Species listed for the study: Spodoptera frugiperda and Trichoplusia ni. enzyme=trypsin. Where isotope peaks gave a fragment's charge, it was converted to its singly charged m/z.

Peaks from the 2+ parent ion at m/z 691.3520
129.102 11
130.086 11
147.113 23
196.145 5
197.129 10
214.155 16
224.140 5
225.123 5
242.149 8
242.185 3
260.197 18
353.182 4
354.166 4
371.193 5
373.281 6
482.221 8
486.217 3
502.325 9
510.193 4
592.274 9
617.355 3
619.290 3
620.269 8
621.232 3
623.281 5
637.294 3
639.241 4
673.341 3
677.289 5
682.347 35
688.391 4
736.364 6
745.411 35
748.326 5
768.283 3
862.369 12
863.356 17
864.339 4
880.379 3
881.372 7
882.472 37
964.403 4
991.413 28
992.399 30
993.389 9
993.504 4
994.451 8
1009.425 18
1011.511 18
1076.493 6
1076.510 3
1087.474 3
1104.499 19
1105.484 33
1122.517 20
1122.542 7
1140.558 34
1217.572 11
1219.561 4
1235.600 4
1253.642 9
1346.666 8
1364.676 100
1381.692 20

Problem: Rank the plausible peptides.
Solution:
  QLEEHGADELLK, probability 99%

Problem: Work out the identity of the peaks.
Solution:
ion	m/z
y1	147.11
y2	260.20
y3	373.28
y4	502.33
y5	617.36
y6	688.39
y7	745.41
y8	882.47
y9	1011.51
y10	1140.56
y11	1253.64
b2	242.15
b3	371.19
b5	637.29
b8	880.38
b9	1009.43
b10	1122.52
b11	1235.60
y1-H2O	129.10
y1-NH3	130.09
y2-H2O	242.19
y9-H2O	993.50
y10-H2O	1122.54
b2-H2O	224.14
b2-NH3	225.12
b3-H2O	353.18
b3-NH3	354.17
b4-H2O	482.22
b5-H2O	619.29
b5-NH3	620.27
b6-NH3	677.29
b7-NH3	748.33
b8-H2O	862.37
b8-NH3	863.36
b9-H2O	991.41
b9-NH3	992.40
b10-H2O	1104.50
b10-NH3	1105.48
b11-H2O	1217.57
a2	214.16
parent-H2O²⁺	682.35
parent	1381.69